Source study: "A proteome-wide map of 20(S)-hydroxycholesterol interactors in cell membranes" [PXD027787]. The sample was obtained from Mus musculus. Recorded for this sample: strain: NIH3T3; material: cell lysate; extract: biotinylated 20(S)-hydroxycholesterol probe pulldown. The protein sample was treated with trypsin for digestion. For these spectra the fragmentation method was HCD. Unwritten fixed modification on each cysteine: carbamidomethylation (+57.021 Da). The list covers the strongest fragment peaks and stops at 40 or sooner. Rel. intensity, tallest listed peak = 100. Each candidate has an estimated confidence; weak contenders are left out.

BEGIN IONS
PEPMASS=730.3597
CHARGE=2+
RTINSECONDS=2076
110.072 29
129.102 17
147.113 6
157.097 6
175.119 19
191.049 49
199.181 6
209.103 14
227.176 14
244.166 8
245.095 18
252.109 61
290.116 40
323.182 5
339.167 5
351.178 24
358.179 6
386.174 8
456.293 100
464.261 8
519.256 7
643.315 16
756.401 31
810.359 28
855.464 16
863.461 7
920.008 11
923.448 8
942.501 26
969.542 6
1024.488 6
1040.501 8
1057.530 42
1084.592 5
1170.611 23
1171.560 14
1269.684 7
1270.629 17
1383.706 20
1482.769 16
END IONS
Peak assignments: 175.119 (y1 +R) | 643.315 (y5) | 756.401 (y6 +L) | 855.464 (y7 +V) | 942.501 (y8 +S) | 1057.530 (y9 +D) | 1170.611 (y10 +L) | 1269.684 (y11 +V) | 191.049 (b1 +(carb)-M(ox)) | 290.116 (b2 +V) | 1040.501 (y9-17) | 110.072 (immonium H)
Leading candidate: (carb)-M(ox)VLDSVLTTHER
Probability: 0.90
Could also be: none
Mods: carbamylation on the N-terminus and oxidation on M1
Chemical formula: C60H102N18O22S
Cleavages seen: 8 of 11
Source protein: Large ribosomal subunit protein mL48 (Mrpl48, Q8JZS9)
Position in protein: 143-154